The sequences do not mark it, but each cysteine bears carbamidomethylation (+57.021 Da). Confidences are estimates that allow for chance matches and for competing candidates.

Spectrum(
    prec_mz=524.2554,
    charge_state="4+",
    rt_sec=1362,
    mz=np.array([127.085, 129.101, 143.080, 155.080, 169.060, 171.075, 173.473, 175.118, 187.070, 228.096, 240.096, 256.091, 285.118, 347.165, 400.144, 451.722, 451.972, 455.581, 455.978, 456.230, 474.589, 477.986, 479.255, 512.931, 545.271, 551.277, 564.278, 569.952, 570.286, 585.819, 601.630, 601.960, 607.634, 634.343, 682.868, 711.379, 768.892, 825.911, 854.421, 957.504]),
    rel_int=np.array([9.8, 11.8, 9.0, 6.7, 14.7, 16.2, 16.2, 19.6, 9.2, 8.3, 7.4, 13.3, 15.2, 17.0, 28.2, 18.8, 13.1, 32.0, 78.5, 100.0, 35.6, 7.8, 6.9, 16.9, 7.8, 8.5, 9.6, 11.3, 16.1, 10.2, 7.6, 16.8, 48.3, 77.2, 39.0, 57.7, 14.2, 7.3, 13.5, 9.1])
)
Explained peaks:
175.118 → y1
347.165 → y3
957.504 → y10
479.255 → y10²⁺
585.819 → y12²⁺
634.343 → y13²⁺
682.868 → y14²⁺
455.581 → y14³⁺
711.379 → y15²⁺
474.589 → y15³⁺
768.892 → y16²⁺
512.931 → y16³⁺
825.911 → y17²⁺
854.421 → y18²⁺
569.952 → y18³⁺
607.634 → y19³⁺
455.978 → y19⁴⁺
187.070 → b2
169.060 → b2-H2O
256.091 → b3-H2O
127.085 → GP-CO internal
143.080 → AA internal
155.080 → GP internal
171.075 → P(ox)G internal
285.118 → P(ox)GN internal
400.144 → P(ox)GND internal
456.230 → y19⁴⁺ M+1
570.286 → y18³⁺ M+1
Top hit: EGSP(ox)GNDGPPGRP(ox)GAAGLKGDR [0.75]
Precursor neutral mass: 2092.992 Da

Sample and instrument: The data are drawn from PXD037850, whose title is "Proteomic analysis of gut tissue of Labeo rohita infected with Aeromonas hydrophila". Taxon: Labeo rohita. Sample conditions: material: intestine tissue; treatment: vehicle (PBS injection); time: 48 hours post infection. Proteins were digested with trypsin. The spectra come from Orbitrap Fusion, and fragmentation was by HCD.